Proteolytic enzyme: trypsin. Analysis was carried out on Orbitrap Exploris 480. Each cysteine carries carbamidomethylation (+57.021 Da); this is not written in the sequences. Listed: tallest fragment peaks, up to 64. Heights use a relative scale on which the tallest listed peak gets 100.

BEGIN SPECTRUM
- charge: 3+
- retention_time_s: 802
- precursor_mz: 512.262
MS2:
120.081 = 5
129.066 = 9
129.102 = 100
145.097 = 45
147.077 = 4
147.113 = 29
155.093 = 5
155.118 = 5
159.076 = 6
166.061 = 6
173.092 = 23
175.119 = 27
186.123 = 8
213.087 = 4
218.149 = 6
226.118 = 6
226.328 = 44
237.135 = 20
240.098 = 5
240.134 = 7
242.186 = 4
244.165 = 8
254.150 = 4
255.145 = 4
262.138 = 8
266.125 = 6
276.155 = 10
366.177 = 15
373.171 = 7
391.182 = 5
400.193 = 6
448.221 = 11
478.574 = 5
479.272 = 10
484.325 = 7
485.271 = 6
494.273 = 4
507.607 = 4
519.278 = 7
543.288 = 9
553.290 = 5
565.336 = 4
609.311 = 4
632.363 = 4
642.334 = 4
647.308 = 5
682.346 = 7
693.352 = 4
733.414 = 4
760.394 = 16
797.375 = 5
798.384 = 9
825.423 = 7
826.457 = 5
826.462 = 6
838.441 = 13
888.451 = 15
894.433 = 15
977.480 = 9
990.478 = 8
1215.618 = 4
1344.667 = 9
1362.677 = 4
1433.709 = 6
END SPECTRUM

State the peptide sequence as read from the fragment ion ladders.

Precursor (3+) at m/z 512.262: neutral mass 1533.764 Da.

Stepping through the y ions from the C-terminus, beginning from water plus a proton (19.018):
y1 147.113: +128.095 = K
y2 262.138: +115.025 = D
y3 391.182: +129.044 = E
y4 519.278: +128.096 = K
y5 632.363: +113.085 = L/I
y6 733.414: +101.051 = T
y8 977.480: +244.066 = a mass that would fit D + E
y? 1362.677: +385.197 = a gap of unknown composition
y? 1433.709: +71.032 = A
How far from the last y ion to MH+? 101.06 = T

From these steps alone: TA(385.197 Da)(244.066 Da)TLKEDK. L is written for L/I.

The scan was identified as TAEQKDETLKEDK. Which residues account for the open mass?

385.197 Da is EQK, whose residues add up to 385.196.
244.066 Da is DE, whose residues add up to 244.070.
Its calculated mass is 1533.752 Da, and the precursor gives 1533.764.

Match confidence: fairly confident
Ions assigned:
y1-H2O: 129.102
a2: 145.097
y1: 147.113
b2: 173.092
y11-H2O: 1344.667
y8: 977.480
y2: 262.138
y3-H2O: 373.171
y4: 519.278
y12: 1433.709
y9^2+: 553.290
y12^3+: 478.574
y3: 391.182
y5: 632.363
y10-H2O: 1215.618
y11: 1362.677
y6: 733.414